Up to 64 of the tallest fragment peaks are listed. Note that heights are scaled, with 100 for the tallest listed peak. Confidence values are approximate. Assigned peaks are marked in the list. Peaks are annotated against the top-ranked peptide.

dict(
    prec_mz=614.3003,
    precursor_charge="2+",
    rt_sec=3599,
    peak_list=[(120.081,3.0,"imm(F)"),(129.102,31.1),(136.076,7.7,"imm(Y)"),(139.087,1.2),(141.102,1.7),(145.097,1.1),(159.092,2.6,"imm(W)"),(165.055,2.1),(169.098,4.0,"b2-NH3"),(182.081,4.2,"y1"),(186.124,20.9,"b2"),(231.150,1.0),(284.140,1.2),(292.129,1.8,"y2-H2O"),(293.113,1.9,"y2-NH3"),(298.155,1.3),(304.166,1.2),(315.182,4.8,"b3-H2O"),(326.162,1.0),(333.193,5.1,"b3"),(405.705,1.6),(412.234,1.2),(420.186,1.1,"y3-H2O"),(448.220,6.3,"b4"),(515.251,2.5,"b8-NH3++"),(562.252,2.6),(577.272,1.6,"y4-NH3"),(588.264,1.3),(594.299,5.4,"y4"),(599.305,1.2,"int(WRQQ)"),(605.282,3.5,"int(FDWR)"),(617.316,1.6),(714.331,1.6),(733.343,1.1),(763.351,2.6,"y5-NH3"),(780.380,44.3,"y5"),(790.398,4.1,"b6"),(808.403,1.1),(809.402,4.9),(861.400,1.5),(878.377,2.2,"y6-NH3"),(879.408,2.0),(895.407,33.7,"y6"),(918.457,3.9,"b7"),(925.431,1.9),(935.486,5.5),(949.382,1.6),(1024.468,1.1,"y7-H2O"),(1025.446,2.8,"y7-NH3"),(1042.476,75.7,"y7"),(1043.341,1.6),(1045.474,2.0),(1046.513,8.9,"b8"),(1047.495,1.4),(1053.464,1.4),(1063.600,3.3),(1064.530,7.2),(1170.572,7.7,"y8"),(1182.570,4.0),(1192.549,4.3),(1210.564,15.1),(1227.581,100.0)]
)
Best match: GKFDWRQQY (firm, 99%)
Mods: none; Precursor mass error: +2.3 ppm; Matched intensity: 55%; Protein: ER membrane protein complex subunit 1 (EMC1, Q8N766); Protein positions: 28-36; Protein's organism: Homo sapiens

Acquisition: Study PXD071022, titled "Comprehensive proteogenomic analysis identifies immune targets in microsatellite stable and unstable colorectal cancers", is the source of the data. Species: Homo sapiens. Prep note: protease digestion skipped. Data were collected on Orbitrap Ascend.